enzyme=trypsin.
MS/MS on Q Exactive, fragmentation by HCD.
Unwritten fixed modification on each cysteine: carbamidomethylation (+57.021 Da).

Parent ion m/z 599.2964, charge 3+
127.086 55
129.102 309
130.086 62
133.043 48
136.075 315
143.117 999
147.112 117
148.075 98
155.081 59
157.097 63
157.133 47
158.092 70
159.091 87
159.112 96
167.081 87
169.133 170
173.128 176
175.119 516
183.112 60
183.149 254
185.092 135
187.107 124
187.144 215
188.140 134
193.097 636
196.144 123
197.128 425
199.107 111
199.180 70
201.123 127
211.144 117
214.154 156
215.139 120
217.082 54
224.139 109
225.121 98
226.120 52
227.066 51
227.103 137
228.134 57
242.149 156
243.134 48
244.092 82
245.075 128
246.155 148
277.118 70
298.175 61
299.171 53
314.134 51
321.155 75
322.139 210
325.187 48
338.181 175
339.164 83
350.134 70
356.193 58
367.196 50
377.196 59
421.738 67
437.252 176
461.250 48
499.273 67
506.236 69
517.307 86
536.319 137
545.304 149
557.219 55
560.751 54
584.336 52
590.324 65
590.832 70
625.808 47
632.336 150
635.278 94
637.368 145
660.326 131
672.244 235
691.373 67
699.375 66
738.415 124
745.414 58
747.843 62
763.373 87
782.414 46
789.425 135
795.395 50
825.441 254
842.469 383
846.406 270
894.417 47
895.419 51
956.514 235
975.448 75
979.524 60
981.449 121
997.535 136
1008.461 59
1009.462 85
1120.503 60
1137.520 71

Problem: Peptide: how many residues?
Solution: Residue count: 16.

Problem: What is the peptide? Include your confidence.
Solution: {"VSPESNEDISTTVVYR": 0.99}

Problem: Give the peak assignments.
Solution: 175.119 y1, 338.181 y2, 437.252 y3, 536.319 y4, 637.368 y5, 738.415 y6, 825.441 y7, 187.107 b2, 158.092 y1-NH3, 321.155 y2-NH3, 461.250 y8-NH3++, 159.112 a2, 136.075 immonium Y